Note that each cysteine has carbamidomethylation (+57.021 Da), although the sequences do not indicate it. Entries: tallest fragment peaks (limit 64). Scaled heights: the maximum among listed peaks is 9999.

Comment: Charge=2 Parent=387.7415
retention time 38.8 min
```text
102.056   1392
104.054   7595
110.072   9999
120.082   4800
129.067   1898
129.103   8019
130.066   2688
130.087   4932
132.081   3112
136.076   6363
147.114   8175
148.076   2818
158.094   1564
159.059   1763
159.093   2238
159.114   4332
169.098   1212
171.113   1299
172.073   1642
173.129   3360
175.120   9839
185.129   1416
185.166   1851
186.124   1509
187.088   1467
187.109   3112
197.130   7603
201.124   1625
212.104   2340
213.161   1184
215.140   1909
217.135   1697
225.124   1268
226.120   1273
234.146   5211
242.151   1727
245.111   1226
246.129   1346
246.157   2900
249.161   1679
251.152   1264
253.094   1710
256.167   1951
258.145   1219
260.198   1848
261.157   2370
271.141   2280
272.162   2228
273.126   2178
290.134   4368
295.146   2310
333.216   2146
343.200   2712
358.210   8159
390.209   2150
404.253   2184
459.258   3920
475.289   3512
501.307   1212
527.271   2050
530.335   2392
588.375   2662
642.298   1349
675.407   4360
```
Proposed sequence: VSLAAVSK
Confidence: 99%
Mods: none; Formula: C34H63N9O11; Cleavages seen: 7 of 7; Organism: Candida albicans; Measured neutral mass: 773.468 Da; Residues whose order the peaks leave open: none
Peak annotations: {"147.114": "y1", "234.146": "y2", "333.216": "y3", "404.253": "y4", "475.289": "y5", "588.375": "y6", "675.407": "y7", "187.109": "b2", "129.103": "y1-H2O", "130.087": "y1-NH3", "169.098": "b2-H2O", "159.114": "a2", "242.151": "AAV internal", "256.167": "LAA internal", "258.145": "AVS internal", "272.162": "SLA internal", "343.200": "SLAA internal"}

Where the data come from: The analysed material came from Candida albicans. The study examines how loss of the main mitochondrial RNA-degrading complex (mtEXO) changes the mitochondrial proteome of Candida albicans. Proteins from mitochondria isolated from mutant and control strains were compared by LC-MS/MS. Digestion was done with trypsin. Spectra from LTQ Orbitrap Elite, fragmentation method HCD.